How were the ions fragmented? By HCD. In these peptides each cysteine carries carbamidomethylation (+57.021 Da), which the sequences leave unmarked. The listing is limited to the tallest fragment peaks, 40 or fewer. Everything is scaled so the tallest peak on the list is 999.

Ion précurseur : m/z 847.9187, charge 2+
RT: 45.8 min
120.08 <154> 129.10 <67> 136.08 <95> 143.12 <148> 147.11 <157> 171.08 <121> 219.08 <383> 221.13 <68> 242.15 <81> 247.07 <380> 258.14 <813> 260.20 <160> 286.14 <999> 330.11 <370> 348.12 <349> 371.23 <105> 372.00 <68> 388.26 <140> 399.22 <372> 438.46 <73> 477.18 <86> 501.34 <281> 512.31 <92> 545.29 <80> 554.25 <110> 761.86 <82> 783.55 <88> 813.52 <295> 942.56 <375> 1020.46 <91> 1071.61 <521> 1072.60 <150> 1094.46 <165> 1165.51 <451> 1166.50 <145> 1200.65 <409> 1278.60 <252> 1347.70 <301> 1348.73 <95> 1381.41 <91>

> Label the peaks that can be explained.
y1 = 147.11, y2 = 260.20, y3 = 388.26, y4 = 501.34, y7 = 813.52, y8 = 942.56, y9 = 1071.61, y10 = 1200.65, y11 = 1347.70, b2 = 247.07, b3 = 348.12, y1-H2O = 129.10, y3-NH3 = 371.23, b3-H2O = 330.11, b4-H2O = 477.18, a2 = 219.08, internal QL = 242.15, imm F = 120.08

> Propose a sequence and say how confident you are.
DMTFEEEAQLLQLK - very high, 99%

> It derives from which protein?
Peptidyl-prolyl cis-trans isomerase FKBP8 (FKBP8, Q14318), residues 258 to 271.